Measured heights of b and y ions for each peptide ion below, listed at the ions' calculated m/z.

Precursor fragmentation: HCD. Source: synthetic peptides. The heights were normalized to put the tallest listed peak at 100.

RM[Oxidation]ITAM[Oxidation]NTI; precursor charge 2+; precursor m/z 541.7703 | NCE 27
132.102 (7) [y1+] 233.150 (20) [y2+] 295.160 (2) [b5++] 304.144 (3) [b2+] 347.193 (4) [y3+] 368.678 (23) [b6++] 417.228 (11) [b3+] 425.699 (14) [b7++]
476.223 (100) [b8++] 494.228 (2) [y4+] 518.276 (14) [b4+] 589.313 (42) [b5+] 736.348 (64) [b6+] 850.391 (32) [b7+] 951.439 (11) [b8+]

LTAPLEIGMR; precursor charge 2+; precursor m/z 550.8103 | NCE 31
175.119 (5) [y1+] 215.139 (12) [b2+] 363.181 (11) [y3+] 408.226 (78) [y7++] 443.744 (22) [y8++] 476.265 (16) [y4+] 605.308 (29) [y5+] 718.392 (26) [y6+]
815.444 (100) [y7+] 886.482 (53) [y8+] 987.529 (18) [y9+]

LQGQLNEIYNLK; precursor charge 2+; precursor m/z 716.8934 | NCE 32
147.113 (19) [y1+] 242.150 (75) [b2+] 260.197 (17) [y2+] 299.171 (22) [b3+] 374.240 (31) [y3+] 427.230 (11) [b4+] 537.303 (64) [y4+] 540.314 (3) [b5+]
650.387 (24) [y5+] 660.351 (4) [y11++] 779.430 (20) [y6+] 783.400 (4) [b7+] 893.473 (50) [y7+] 896.484 (1) [b8+] 1006.557 (43) [y8+] 1134.615 (8) [y9+]
1191.637 (100) [y10+] 1319.695 (2) [y11+]

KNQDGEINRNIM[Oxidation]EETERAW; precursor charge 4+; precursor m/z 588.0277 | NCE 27
205.097 (17) [y1+] 243.145 (2) [b2+] 272.130 (2) [b5++] 276.134 (3) [y2+] 331.666 (6) [y5++] 336.651 (4) [b6++] 371.204 (3) [b3+] 390.527 (4) [b10+++]
393.193 (2) [b7++] 428.221 (5) [b11+++] 432.235 (7) [y3+] 477.233 (9) [b12+++] 486.231 (7) [b4+] 520.247 (7) [b13+++] 528.265 (5) [b9++] 534.227 (5) [y8++]
543.252 (9) [b5+] 561.278 (25) [y4+] 563.262 (17) [b14+++] 585.286 (61) [b10++] 641.829 (81) [b11++] 662.326 (100) [y5+] 672.295 (40) [b6+] 691.992 (9) [b17+++]
715.346 (42) [b12++] 715.671 (9) [b18+++] 725.841 (3) [y11++] 779.868 (42) [b13++] 782.862 (34) [y12++] 791.368 (21) [y6+] 839.404 (14) [y13++] 844.389 (11) [b14++]
894.913 (3) [b15++] 920.411 (29) [y7+]

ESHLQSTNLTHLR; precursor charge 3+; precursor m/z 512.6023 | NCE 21
213.135 (11) [y3++] 263.658 (22) [y4++] 320.200 (22) [y5++] 354.141 (11) [b3+] 377.222 (22) [y6++] 425.262 (44) [y3+] 449.207 (22) [b8++] 467.225 (22) [b4+]
471.262 (33) [y8++] 505.749 (22) [b9++] 526.310 (100) [y4+] 535.291 (33) [y9++] 591.833 (67) [y10++] 624.802 (11) [b11++] 639.394 (33) [y5+] 660.363 (22) [y11++]
753.437 (33) [y6+] 897.406 (33) [b8+]

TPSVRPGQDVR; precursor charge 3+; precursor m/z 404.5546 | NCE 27
175.119 (4) [y1+] 199.108 (8) [b2+] 274.187 (67) [y2+] 414.228 (4) [y7++] 463.762 (15) [y8++] 507.278 (100) [y9++] 555.804 (41) [y10++] 671.347 (4) [y6+]

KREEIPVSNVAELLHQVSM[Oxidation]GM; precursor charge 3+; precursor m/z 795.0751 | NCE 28
150.058 (21) [y1+] 207.080 (29) [y2+] 354.115 (29) [y3+] 426.751 (12) [b7++] 441.147 (46) [y4+] 470.267 (4) [b8++] 527.288 (33) [b9++] 543.289 (4) [b4+]
576.822 (54) [b10++] 612.341 (25) [b11++] 656.373 (21) [b5+] 676.862 (33) [b12++] 733.404 (21) [b13++] 789.946 (12) [b14++] 805.333 (12) [y7+] 852.494 (8) [b7+]
858.476 (17) [b15++] 918.417 (12) [y8+] 922.505 (33) [b16++] 939.526 (4) [b8+] 972.039 (100) [b17++] 1015.555 (33) [b18++] 1031.501 (8) [y9+] 1053.569 (8) [b9+]
1089.073 (21) [b19++] 1117.583 (21) [b20++] 1152.637 (4) [b10+] 1160.544 (12) [y10+] 1231.581 (21) [y11+]

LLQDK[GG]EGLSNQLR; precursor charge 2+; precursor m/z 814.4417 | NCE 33
175.119 (20) [y1+] 227.175 (18) [b2+] 288.203 (8) [y2+] 355.234 (8) [b3+] 416.262 (5) [y3+] 470.261 (8) [b4+] 530.305 (13) [y4+] 579.815 (6) [y9++]
617.337 (51) [y5+] 701.358 (6) [y11++] 712.399 (5) [b5+] 730.421 (15) [y6+] 757.900 (10) [y12++] 787.442 (100) [y7+] 898.463 (8) [b7+] 916.485 (76) [y8+]
1158.623 (40) [y9+] 1273.650 (60) [y10+] 1401.708 (23) [y11+]